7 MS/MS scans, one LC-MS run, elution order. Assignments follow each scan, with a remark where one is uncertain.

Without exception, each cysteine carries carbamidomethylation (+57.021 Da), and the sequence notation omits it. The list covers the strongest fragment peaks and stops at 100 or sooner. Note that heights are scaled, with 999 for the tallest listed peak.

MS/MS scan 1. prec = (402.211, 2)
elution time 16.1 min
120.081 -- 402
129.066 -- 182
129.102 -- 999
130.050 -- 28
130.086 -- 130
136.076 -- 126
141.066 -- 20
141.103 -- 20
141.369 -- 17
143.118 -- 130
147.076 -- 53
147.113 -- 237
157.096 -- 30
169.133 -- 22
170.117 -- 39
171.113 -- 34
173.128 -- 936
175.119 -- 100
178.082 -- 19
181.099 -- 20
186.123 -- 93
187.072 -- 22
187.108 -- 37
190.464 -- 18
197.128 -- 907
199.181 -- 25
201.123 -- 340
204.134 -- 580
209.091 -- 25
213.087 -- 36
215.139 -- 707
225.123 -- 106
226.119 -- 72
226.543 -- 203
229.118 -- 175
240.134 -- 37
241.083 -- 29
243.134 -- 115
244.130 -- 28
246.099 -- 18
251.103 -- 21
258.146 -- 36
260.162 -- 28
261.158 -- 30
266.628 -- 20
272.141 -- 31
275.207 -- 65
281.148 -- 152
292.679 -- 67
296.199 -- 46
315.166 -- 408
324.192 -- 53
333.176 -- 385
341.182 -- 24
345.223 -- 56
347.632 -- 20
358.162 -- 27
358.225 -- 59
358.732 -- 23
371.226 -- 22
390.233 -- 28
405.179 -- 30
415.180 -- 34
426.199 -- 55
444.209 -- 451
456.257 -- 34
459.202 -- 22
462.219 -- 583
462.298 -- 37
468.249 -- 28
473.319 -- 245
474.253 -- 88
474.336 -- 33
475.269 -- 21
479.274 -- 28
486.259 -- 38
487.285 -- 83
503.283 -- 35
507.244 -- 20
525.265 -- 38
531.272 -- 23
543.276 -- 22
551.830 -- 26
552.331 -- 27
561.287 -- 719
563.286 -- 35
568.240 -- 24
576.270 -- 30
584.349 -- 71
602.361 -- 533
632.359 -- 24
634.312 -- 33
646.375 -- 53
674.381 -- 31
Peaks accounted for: 129.102 [y1-H2O]; 130.086 [y1-NH3]; 147.113 [y1]; 186.123 [y2-H2O]; 187.108 [y2-NH3]; 204.134 [y2]; 215.139 [a2]; 225.123 [b2-H2O]; 243.134 [b2]; 272.141 [y5-H2O 2+]; 281.148 [y5 2+]; 315.166 [y3-H2O]; 324.192 [b3-H2O]; 333.176 [y3]; 358.162 [int(VEE)]; 415.180 [int(VEEG)]; 444.209 [y4-H2O]; 462.219 [y4]; 543.276 [y5-H2O]; 561.287 [y5]
Rank 1: EIVEEGK (0.98)
Looks chimeric with: M[Oxidation]KEYFPDKK (3+, m/z 401.20): 275.207 [y2]; 390.233 [y3]; 405.179 [b3]; 487.285 [y4]; 568.240 [b4]

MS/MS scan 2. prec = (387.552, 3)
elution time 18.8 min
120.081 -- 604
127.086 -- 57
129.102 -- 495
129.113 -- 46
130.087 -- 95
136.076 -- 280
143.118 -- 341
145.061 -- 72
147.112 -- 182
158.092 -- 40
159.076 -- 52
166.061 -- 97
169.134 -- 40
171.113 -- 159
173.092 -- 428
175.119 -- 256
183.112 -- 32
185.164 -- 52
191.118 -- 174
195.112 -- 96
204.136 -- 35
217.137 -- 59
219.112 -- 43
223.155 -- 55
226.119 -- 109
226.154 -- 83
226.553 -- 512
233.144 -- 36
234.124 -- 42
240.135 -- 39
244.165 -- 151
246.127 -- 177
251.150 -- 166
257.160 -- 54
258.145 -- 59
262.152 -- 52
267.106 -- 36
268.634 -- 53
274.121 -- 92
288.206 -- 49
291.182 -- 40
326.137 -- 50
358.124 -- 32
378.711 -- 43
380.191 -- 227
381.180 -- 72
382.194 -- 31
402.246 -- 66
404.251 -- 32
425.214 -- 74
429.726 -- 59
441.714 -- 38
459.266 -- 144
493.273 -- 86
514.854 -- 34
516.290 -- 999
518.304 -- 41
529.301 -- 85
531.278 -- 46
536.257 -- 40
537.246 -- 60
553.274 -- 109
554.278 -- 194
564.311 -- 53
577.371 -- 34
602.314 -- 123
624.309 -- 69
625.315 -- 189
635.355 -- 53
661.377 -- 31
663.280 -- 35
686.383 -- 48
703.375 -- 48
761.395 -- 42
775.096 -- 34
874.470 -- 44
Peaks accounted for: none made
Rank 1: unidentified

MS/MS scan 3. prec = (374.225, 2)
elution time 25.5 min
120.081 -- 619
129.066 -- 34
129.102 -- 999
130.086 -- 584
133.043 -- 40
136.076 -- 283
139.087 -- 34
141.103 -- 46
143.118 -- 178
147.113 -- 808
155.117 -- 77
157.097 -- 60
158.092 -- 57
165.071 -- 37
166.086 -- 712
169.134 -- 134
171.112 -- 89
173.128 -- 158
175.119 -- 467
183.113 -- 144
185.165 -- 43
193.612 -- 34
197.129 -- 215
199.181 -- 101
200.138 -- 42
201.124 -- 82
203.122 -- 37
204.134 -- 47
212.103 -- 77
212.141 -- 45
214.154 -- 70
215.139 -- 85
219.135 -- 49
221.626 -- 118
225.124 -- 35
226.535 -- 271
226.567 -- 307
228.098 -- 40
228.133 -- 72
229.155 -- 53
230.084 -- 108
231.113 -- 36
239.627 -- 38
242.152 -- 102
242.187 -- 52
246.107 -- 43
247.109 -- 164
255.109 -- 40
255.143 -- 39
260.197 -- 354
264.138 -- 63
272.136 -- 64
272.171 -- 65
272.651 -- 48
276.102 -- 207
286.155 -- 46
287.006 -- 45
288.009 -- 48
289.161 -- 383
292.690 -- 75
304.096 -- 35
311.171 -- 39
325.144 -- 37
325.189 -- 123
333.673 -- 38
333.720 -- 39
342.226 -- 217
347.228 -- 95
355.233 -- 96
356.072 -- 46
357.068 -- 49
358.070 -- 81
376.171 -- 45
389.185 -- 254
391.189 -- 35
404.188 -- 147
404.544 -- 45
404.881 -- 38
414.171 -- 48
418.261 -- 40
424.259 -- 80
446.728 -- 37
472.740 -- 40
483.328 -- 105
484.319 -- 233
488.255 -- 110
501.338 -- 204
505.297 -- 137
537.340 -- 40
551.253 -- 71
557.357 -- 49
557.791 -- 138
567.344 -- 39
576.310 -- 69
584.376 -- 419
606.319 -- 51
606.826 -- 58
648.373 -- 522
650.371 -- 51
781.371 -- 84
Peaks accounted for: none made
Rank 1: none found

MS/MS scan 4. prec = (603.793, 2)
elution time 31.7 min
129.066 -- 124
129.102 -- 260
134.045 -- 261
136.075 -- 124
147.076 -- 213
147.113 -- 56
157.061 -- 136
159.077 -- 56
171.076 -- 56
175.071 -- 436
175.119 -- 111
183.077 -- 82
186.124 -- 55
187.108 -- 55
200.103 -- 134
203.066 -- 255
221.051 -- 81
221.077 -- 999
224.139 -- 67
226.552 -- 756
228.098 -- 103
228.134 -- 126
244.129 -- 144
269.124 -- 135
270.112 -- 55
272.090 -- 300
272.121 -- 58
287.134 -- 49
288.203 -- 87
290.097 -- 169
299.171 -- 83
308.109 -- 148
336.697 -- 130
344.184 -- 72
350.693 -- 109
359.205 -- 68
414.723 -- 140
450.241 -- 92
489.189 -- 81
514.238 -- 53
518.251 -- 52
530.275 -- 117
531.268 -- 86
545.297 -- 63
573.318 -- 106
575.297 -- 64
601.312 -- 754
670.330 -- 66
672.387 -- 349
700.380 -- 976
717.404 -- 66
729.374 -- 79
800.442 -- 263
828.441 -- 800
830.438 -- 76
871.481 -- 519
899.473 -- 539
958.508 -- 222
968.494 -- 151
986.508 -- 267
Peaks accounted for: none made
Rank 1: unknown

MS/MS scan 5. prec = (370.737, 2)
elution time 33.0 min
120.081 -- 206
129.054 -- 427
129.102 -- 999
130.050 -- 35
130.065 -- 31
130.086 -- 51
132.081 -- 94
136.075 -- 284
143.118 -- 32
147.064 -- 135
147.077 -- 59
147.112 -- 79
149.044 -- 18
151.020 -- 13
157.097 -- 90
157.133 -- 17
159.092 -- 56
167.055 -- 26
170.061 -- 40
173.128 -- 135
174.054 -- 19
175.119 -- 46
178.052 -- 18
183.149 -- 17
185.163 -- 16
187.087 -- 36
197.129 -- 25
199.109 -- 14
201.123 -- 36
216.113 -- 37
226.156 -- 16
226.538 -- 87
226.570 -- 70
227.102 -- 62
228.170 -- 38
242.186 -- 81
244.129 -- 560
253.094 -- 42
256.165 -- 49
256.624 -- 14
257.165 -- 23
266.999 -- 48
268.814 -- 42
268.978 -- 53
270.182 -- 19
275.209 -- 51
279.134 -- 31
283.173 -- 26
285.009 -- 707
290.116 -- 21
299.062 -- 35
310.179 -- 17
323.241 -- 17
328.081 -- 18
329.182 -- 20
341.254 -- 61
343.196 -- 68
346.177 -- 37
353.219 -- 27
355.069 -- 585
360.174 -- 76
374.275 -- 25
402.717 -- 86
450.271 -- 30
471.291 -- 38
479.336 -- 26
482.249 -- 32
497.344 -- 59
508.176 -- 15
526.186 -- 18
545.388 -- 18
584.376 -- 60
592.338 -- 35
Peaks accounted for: none made
Rank 1: unknown

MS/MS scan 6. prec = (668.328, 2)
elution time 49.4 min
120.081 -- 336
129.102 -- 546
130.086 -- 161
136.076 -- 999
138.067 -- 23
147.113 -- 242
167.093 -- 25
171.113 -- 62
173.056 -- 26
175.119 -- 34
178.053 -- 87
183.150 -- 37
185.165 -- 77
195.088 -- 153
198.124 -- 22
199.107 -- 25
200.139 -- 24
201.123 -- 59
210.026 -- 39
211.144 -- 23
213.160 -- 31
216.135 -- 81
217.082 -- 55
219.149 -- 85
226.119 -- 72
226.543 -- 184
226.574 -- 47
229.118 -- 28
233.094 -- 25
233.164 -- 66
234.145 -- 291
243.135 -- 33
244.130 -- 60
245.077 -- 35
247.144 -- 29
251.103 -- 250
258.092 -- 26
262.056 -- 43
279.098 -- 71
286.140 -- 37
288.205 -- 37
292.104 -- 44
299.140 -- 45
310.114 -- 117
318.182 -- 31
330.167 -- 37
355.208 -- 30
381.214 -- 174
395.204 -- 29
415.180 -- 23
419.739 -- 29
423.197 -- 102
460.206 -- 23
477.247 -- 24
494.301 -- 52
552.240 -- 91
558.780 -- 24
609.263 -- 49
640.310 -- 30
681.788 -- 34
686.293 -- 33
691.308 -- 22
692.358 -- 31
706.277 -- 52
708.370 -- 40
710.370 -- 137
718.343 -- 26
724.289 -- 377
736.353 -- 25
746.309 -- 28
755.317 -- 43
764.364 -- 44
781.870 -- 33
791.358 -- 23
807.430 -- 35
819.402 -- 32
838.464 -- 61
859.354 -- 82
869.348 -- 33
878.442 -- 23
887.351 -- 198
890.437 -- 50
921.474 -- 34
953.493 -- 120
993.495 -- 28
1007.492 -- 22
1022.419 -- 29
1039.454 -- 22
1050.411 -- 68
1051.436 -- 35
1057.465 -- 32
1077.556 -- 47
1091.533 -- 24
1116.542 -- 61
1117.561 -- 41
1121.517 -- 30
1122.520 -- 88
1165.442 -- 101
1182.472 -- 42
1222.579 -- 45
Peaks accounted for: 120.081 [imm(F)]; 129.102 [y1-H2O]; 130.086 [y1-NH3]; 147.113 [y1]; 171.113 [b2]; 216.135 [y2-H2O]; 234.145 [y2]; 286.140 [b3]; 381.214 [y3]; 708.370 [y6]; 807.430 [y7]; 993.495 [y9]; 1222.579 [y12]
Rank 1: LGDGGEVNNVFSK (0.90)
Looks chimeric with: HGDLEGDYYDKSEIFSK (3+, m/z 668.31): 195.088 [b2]; 310.114 [b3]; 423.197 [b4]; 494.301 [y4]; 552.240 [b5]; 609.263 [b6]; 710.370 [y6]; 724.289 [b7]; 838.464 [y7]; 887.351 [b8]; 953.493 [y8]; 1050.411 [b9]; 1165.442 [b10]

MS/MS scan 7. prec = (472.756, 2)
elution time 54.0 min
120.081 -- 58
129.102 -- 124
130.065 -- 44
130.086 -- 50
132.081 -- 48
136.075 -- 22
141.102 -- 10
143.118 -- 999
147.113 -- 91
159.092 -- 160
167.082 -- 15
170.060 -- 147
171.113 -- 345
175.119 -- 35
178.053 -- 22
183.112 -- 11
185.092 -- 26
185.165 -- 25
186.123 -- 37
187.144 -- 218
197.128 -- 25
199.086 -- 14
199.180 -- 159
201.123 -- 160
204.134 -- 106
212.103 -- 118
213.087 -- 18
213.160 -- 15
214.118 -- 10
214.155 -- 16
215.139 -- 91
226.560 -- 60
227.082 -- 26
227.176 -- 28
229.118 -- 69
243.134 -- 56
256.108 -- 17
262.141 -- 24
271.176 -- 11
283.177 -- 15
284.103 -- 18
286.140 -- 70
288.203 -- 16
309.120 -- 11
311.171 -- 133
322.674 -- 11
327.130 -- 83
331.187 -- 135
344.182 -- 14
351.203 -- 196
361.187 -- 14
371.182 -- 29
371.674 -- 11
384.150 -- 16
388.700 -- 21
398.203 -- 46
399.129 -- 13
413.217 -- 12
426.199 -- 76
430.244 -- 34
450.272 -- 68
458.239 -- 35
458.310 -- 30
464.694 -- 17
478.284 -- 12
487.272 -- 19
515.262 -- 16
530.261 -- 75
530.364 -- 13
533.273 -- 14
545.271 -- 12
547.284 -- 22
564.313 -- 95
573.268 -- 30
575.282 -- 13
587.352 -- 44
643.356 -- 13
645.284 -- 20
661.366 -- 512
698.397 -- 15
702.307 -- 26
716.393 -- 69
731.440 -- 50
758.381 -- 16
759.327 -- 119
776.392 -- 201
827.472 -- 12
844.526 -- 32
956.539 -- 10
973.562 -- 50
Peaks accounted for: 175.119 [y1]; 201.123 [a2]; 229.118 [b2]; 271.176 [y2-NH3]; 288.203 [y2]; 458.310 [y4]; 587.352 [y5]; 716.393 [y6]
Rank 1: DLEEGIIR (0.70)
Looks chimeric with: GLDPNVFGK (2+, m/z 473.75): 147.113 [y1]; 171.113 [b2]; 204.134 [y2]; 286.140 [b3]; 351.203 [y3]; 450.272 [y4]; 564.313 [y5]; 661.366 [y6]; 776.392 [y7]

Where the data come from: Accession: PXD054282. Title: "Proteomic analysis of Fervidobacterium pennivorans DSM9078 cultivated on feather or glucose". The sample was taken from Fervidobacterium pennivorans DSM 9078. The sample: strain: DSM 9078; genome: CP003260. Enzyme used for proteolysis: trypsin. The experiment used Orbitrap Exploris 480 as its mass spectrometer.